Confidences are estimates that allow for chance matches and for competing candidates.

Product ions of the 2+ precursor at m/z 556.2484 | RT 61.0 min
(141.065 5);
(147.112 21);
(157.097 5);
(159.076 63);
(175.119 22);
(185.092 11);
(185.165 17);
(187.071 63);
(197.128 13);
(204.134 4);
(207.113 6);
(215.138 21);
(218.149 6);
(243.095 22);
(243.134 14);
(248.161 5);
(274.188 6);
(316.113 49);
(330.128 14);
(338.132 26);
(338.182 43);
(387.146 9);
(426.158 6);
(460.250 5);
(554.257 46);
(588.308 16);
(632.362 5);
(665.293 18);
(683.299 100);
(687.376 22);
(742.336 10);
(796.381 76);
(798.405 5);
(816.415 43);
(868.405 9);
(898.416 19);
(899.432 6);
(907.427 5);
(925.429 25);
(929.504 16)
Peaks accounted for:
159.076,a2
175.119,y1
187.071,b2
215.138,int. EI-CO
243.134,int. EI
316.113,b3
338.182,y2
554.257,y4
665.293,y5-H2O
683.299,y5
796.381,y6
925.429,y7
Candidate peptides:
1. DAEIESEYR | 0.99
Formula: C46H70N12O20
Monoisotopic mass: 1110.4829 Da
Intensity explained: 62%
From protein: Ppx protein (ppx, Q6MMU8)

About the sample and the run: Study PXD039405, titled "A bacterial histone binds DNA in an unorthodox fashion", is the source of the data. Recorded for this sample: organism: Bdellovibrio bacteriovorus; material: cells; extract: whole cell extract; method: Q Exactive, HCD, 120 min gradient. Protease for the digest: trypsin. Fragment ions were generated by HCD.